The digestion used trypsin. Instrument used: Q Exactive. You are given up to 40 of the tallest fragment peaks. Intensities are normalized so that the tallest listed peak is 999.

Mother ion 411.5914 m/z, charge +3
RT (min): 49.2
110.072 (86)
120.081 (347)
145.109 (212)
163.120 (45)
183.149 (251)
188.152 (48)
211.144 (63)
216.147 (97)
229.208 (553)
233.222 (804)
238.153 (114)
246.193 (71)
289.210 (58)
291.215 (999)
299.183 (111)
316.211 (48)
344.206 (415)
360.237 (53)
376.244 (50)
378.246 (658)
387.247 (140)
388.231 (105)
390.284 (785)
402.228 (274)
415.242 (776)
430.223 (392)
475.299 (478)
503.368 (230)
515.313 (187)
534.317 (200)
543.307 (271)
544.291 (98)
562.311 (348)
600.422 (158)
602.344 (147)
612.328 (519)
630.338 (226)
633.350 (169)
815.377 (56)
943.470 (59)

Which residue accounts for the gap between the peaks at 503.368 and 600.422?
That is a gap of 97.054, so it matches proline (P) (residue mass 97.053).

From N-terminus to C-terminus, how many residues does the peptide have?
A total of 9 residues.

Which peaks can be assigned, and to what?
y1	291.22
y2	390.28
y3	503.37
y4	600.42
b1	216.15
b2	344.21
b3	415.24
b4	562.31
b5	633.35
a1	188.15
a2	316.21
a3	387.25
a4	534.32
PI-CO internal	183.15
PI internal	211.14
F immonium	120.08
intact tag	145.11

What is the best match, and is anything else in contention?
{"(+144.10)-AQAFAPIVK(+144.10)": "99%"}

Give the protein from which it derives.
Fumarate hydratase class II (fumC, A0AAQ1E2V2), residues 174 to 182; the same sequence is also encoded elsewhere (other genes: 1).

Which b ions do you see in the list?
b1, b2, b3, b4 and b5.

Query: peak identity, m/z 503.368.
For m/z 503.368, the assignment is y3: the last 3 residues (IVK), charge 1+.